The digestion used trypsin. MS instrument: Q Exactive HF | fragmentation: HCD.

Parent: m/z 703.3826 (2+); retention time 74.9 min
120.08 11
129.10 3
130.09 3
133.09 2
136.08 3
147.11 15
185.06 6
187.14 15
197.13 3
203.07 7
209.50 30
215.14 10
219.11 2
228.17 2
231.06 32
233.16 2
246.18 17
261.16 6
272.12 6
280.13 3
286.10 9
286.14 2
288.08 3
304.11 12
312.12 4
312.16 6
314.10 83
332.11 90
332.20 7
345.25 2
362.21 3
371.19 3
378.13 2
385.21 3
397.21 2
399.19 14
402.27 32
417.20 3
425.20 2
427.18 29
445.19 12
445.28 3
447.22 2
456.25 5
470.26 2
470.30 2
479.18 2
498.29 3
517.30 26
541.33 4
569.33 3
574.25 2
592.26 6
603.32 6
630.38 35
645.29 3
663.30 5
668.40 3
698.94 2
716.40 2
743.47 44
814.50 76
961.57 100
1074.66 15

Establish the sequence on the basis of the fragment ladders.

The precursor is at m/z 703.3826, its charge is 2+, and its neutral mass is 1404.751 Da.

Stepping through the y ions from the C-terminus, beginning from water plus a proton (19.018):
y1 147.11: +128.09 = K
y2 246.18: +99.07 = V
y3 345.25: +99.07 = V
y4 402.27: +57.02 = G
y5 517.30: +115.03 = D
y6 630.38: +113.08 = L/I
y7 743.47: +113.09 = L/I
y8 814.50: +71.03 = A
y9 961.57: +147.07 = F
y10 1074.66: +113.09 = L/I
Between the last y ion and the whole peptide (MH+): 331.10 = an unassigned stretch

The b ladder begins at 1.007 (a proton) and is read from the N-terminus:
b2 231.06: +230.05 = possibly D + D
b3 332.11: +101.05 = T
b4 445.19: +113.08 = L/I
b5 592.26: +147.07 = F
b6 663.30: +71.04 = A

So far the sequence reads [gap 230.05]TLFALLDGVVK, with masses in place of the unread parts. Read L as L or I.

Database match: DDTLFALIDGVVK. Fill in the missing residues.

DD accounts for the 230.05 gap (calc. 230.054).
Whole peptide: calculated 1404.750 Da, measured 1404.751.

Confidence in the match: 0.99
Fragment assignments:
y9	961.57
b3	332.11
b3-H2O	314.10
y8	814.50
y7	743.47
y6	630.38
y4	402.27
b2	231.06
b4-H2O	427.18
y5	517.30
y2	246.18
y10	1074.66
internal TL-CO	187.14
y1	147.11
b4	445.19
a3	304.11
immonium F	120.08
internal TL	215.14
a2	203.07
internal LFA	332.20
internal DGV	272.12
b5	592.26
internal LF	261.16
b6	663.30
internal TL-H2O	197.13
internal IDGV	385.21
b6-H2O	645.29
y1-H2O	129.10
internal DGVV	371.19
a4	417.20
internal LFAL	445.28
internal TLF	362.21
y1-NH3	130.09
internal LF-CO	233.16
internal FA	219.11
y3	345.25
y2-H2O	228.17
b5-H2O	574.25
internal IDG	286.14